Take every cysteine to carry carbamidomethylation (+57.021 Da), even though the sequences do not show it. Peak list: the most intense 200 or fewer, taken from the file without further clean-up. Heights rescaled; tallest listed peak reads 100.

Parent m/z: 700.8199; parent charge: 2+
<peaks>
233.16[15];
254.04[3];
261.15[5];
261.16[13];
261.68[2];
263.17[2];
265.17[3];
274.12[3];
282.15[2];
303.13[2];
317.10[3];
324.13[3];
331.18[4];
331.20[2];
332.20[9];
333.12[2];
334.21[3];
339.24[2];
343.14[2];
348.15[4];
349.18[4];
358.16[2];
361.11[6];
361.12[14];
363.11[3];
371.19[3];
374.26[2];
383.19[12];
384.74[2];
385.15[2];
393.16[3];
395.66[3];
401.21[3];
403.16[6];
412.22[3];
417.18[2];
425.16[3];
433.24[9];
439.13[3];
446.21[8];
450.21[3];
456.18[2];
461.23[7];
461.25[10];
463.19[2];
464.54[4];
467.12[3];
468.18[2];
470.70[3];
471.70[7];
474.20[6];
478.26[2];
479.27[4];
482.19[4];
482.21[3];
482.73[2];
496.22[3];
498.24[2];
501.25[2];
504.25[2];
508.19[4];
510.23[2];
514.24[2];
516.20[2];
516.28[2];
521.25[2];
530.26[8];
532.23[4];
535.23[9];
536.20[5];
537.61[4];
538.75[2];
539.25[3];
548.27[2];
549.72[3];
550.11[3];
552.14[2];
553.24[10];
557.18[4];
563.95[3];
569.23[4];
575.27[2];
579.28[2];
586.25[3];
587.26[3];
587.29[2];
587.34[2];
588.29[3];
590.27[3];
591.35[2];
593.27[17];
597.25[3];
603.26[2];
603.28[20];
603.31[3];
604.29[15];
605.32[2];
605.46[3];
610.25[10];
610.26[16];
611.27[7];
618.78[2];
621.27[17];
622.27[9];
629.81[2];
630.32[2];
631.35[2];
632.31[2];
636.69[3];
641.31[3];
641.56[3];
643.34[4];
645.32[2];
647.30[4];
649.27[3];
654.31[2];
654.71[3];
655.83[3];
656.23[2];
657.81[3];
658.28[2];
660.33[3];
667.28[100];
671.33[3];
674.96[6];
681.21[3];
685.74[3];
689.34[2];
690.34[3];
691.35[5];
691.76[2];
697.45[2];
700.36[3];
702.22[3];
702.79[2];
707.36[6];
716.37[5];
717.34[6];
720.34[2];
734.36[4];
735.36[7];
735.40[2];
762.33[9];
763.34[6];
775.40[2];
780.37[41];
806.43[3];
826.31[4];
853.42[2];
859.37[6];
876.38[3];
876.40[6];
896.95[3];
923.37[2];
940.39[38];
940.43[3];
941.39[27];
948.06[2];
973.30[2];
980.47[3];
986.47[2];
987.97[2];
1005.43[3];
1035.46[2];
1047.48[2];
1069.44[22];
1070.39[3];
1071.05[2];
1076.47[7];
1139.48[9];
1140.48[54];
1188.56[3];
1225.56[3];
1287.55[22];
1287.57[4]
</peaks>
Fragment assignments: a2+ (233.16), b2+ (261.16), internal CL (274.12), b3+ (332.20), internal FAE (348.15), y3+ (349.18), internal AEC (361.12), internal ECL (403.16), a4+ (433.24), b4+ (461.23), y9++ (470.70), internal AECL (474.20), y4+ (496.22), internal FAEC (508.19), y10++ (535.23), y5+ (553.24), a5+ (593.27), b5-H2O+ (603.26), y7-CH4SO+ (603.28), y7-CH4SO+ isotope (604.29), y6+ (610.26), y6+ isotope (611.27), b5+ (621.27), b5+ isotope (622.27), y7-H2O+ (649.27), y7+ (667.28), y8-CH4SO+ (716.37), b6+ (734.36), y8+ (780.37), y9-CH4SO+ (876.40), y9-NH3+ (923.37), y9+ (940.39), y9+ isotope (941.39), y10-CH4SO+ (1005.43), y10+ (1069.44), y11-CH4SO+ (1076.47), b11+ (1139.48), y11+ (1140.48), y12+ (1287.55)
First choice: IFAECLGGGM[+15.9949]SSR
Reliability: 0.99
Other contenders: -
Monoisotopic mass: 1399.6224 Da
Precursor mass error: +2.0 ppm
Intensity explained: 56%
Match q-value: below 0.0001
Protein match: Zinc protease (CCNA_03509, A0A0H3CBS2)
Location: 258-270
Taxon: Caulobacter vibrioides
Measured neutral mass: 1399.625 Da
Stretches of unproven order: S12-R13

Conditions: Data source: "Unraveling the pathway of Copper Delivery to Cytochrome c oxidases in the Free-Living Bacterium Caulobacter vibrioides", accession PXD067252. Biological source: Caulobacter vibrioides NA1000. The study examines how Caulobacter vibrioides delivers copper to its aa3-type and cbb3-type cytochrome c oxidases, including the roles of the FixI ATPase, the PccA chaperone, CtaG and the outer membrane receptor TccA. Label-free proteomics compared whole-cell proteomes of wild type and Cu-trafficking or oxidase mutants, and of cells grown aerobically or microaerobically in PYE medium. Sample details: strain: NA1000; material: whole cells. The peptides come from proteins digested with trypsin. Instrument used: timsTOF Pro.